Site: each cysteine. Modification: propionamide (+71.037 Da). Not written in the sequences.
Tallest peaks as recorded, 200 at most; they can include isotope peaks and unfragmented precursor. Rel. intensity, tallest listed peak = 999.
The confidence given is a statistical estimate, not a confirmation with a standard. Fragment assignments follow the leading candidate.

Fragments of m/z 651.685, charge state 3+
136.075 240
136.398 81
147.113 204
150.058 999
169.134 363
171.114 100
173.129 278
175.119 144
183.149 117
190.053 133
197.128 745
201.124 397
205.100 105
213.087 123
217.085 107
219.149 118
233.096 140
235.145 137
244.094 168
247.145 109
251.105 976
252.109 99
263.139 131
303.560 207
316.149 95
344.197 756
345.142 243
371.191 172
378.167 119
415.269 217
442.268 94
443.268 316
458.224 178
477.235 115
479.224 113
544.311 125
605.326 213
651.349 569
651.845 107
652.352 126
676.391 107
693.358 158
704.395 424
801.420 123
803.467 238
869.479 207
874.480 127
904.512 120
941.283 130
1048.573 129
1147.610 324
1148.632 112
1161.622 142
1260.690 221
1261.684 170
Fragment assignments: 150.058 -> y1 +M, 251.105 -> y2 +T, 693.358 -> y6, 442.268 -> b4, 605.326 -> b5 +Y, 704.395 -> b6 +V, 803.467 -> b7 +V, 904.512 -> b8 +T, 1147.610 -> b10 +DQ, 1260.690 -> b11 +I, 233.096 -> y2-H2O, 479.224 -> y4-H2O, 316.149 -> VTD internal, 344.197 -> PVF internal, 345.142 -> TDQ internal, 378.167 -> DVY internal, 443.268 -> PVFV internal, 458.224 -> TDQI internal, 477.235 -> DVYV internal, 544.311 -> PVFVT internal, 136.075 -> immonium Y, 252.109 -> y2 isotope, 1261.684 -> b11 isotope
Top hit: VKDVYVVTDQIPVFVTM
How sure: 99%
PTMs: none
Calculated mass: 1952.0329 Da
Observed mass: 1952.033 Da
Residues whose order the peaks leave open: V1-V4, D9-Q10, P12-V15

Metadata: In terms of species, the sample is from Bos taurus. Sample details: strain: German Holstein; material: kidney cortex and medulla; medium: total mixed ration, 15% crude protein. The digest was prepared with trypsin. Measured on Q Exactive HF.